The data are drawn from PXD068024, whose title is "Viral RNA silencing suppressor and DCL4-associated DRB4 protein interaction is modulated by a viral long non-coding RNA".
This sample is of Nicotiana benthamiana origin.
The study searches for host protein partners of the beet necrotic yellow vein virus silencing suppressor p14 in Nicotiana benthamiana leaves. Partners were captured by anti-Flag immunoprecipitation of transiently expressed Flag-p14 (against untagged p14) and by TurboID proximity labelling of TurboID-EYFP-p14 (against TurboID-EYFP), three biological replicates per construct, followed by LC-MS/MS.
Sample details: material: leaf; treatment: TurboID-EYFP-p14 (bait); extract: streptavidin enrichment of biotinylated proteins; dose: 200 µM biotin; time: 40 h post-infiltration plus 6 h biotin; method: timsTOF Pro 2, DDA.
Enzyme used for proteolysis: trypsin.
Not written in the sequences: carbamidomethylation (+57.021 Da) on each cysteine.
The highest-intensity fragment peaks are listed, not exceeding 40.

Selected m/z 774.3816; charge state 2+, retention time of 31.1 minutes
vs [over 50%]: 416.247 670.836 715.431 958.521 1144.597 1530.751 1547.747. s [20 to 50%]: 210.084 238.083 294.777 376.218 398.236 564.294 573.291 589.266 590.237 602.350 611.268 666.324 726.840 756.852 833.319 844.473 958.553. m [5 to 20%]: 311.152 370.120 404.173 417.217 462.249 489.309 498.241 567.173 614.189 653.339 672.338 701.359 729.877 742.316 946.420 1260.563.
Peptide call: GNTMWNELSVPTAK [very likely, 90%]
PTMs: none; Monoisotopic mass: 1546.7450 Da; Matched intensity: 44%; Bonds covered: 6 of 13; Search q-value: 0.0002; Neutral mass: 1546.749 Da; Stretches of unproven order: G1-M4, S9-V10, P11-K14
Peaks accounted for:
398.236	y4-H2O
416.247	y4
564.294	y10-NH3(2+)
590.237	b5
602.350	y6
715.431	y7
833.319	b7
844.473	y8
958.521	y9
1144.597	y10
1547.747	precursor